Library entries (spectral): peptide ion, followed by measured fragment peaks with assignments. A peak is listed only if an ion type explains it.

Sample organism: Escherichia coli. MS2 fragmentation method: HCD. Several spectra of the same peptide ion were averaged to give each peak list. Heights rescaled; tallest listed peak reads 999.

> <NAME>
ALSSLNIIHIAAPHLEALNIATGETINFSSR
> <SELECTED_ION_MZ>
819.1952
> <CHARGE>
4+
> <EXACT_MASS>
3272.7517
1204.705 (190) (b12);
1182.576 (247) (y11);
1164.566 (158) (y11-H2O);
1133.660 (154) (b11);
1111.535 (694) (y10);
1094.535 (153) (y10-H2O isotope);
1093.518 (143) (y10-H2O);
1082.116 (165) (b21^2);
1046.598 (268) (b20^2);
1010.489 (592) (y9);
992.479 (169) (y9-H2O);
990.057 (999) (b19^2);
972.522 (506) (y27^3);
953.467 (274) (y8);
949.544 (122) (b9);
933.036 (294) (b18^2);
876.493 (308) (b17^2);
840.974 (218) (b16^2);
824.425 (547) (y7);
723.378 (420) (y6);
610.293 (669) (y5);
496.250 (217) (y4);
349.184 (158) (y3)
//
Posterior probability: 0.99

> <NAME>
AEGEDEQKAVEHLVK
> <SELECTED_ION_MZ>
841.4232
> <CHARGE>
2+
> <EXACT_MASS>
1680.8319
1481.754 (128) (y13);
1436.664 (233) (b13);
1323.576 (206) (b12);
1295.697 (190) (y11);
1186.520 (384) (b11);
1180.670 (173) (y10);
1057.476 (229) (b10);
1051.634 (191) (y9);
1034.592 (117) (y9-NH3);
958.409 (208) (b9);
923.566 (374) (y8);
832.418 (342) (precursor-H2O^2);
805.902 (128) (y14^2);
795.471 (572) (y7);
768.369 (500) (b14^2);
741.383 (795) (y13^2);
724.438 (242) (y6);
718.835 (813) (b13^2);
662.293 (999) (b12^2);
648.351 (112) (y11^2);
625.366 (283) (y5);
502.178 (177) (b5);
496.324 (387) (y4);
359.265 (300) (y3);
302.097 (124) (int GED);
258.108 (203) (b3);
251.150 (115) (int HL);
246.181 (465) (y2);
201.087 (378) (b2);
173.092 (305) (a2);
147.113 (306) (y1);
129.102 (249) (y1-H2O)
//
Posterior probability: 0.99

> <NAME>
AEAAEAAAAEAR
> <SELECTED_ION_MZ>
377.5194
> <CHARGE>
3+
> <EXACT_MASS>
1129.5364
588.309 (256) (y6);
517.272 (873) (y5);
472.204 (217) (b5);
446.235 (999) (y4);
375.198 (609) (y3);
246.156 (933) (y2);
229.129 (173) (y2-NH3);
201.087 (757) (b2);
175.119 (593) (y1);
173.092 (614) (a2);
158.092 (180) (y1-NH3);
102.055 (613) (immonium E);
84.045 (399) (immonium E-H2O)
//
Posterior probability: 0.99

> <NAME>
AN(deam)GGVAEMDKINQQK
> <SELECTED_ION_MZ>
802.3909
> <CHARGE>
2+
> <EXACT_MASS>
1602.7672
1204.597 (999) (y10);
1187.573 (186) (y10-NH3);
1133.560 (532) (y9);
1116.539 (117) (y9-NH3);
1087.506 (158) (b11);
1004.518 (528) (y8);
987.484 (118) (y8-NH3);
873.477 (341) (y7);
793.880 (324) (precursor-NH3^2);
793.385 (209) (precursor-H2O^2);
766.871 (398) (y14^2);
709.358 (757) (y13^2);
680.847 (164) (y12^2);
652.337 (130) (y11^2);
630.357 (231) (y5);
602.802 (325) (y10^2);
600.260 (134) (b7);
517.272 (486) (y4);
471.218 (122) (b6);
443.224 (146) (a6);
400.182 (442) (b5);
386.203 (132) (y3-NH3);
382.171 (148) (b5-H2O);
372.188 (766) (a5);
329.145 (290) (int N(deam)GGV);
301.113 (428) (b4);
283.103 (221) (b4-H2O);
275.171 (189) (y2);
258.144 (190) (y2-NH3);
257.160 (145) (y2-H2O);
244.092 (98) (b3);
230.077 (187) (int N(deam)GG);
214.118 (129) (int GGV);
147.113 (202) (y1);
130.086 (100) (y1-NH3);
129.102 (285) (y1-H2O)
//
Posterior probability: 0.99

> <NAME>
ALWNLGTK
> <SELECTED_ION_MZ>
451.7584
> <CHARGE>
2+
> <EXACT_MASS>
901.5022
718.387 (88) (y6);
532.308 (85) (y5);
515.285 (28) (y5-NH3);
418.265 (103) (y4);
400.259 (24) (y4-H2O);
351.184 (39) (y6-NH3^2);
305.182 (134) (y3);
301.129 (93) (int WN);
248.160 (54) (y2);
228.134 (41) (int NL);
200.139 (40) (int NL-CO);
185.128 (71) (b2);
159.092 (343) (immonium W);
157.133 (655) (a2);
147.113 (93) (y1);
130.086 (59) (y1-NH3);
129.102 (126) (y1-H2O);
86.097 (999) (immonium L/I);
84.081 (106) (immonium K-NH3);
74.060 (27) (immonium T)
//
Posterior probability: 0.99